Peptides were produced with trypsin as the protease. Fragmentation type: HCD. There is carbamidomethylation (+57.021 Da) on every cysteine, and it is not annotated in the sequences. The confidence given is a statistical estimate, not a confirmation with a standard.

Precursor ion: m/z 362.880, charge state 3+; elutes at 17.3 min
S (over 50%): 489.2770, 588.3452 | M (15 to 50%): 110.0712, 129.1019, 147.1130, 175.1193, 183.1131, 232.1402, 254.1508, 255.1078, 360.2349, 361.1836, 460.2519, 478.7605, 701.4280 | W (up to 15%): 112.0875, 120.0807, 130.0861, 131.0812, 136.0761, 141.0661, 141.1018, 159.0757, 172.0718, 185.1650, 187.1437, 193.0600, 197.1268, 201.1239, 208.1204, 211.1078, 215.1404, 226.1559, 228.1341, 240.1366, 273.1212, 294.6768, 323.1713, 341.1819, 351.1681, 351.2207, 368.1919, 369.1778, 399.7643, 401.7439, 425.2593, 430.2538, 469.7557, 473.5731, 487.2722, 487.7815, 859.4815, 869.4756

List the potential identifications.
LNGTIVEGRK
P(correct): 0.99

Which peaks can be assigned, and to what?
112.0875 is imm(R-NH3); 129.1019 is y(1)-H2O; 130.0861 is y(1)-NH3; 131.0812 is int. GT-CO; 141.0661 is int. GT-H2O; 147.1130 is y(1); 159.0757 is int. GT; 172.0718 is int. NG; 187.1437 is int. TI-CO; 197.1268 is int. TI-H2O; 211.1078 is b(2)-NH3; 215.1404 is int. TI; 228.1341 is b(2); 255.1078 is int. NGT-H2O; 273.1212 is int. NGT; 294.6768 is y(5)^2+; 351.2207 is y(6)^2+; 360.2349 is y(3); 368.1919 is b(4)-H2O; 369.1778 is b(4)-NH3; 401.7439 is y(7)^2+; 430.2538 is y(8)^2+; 478.7605 is y(9)-NH3^2+; 487.2722 is y(9)^2+; 489.2770 is y(4); 588.3452 is y(5); 701.4280 is y(6)

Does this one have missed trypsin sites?
1 (after R9).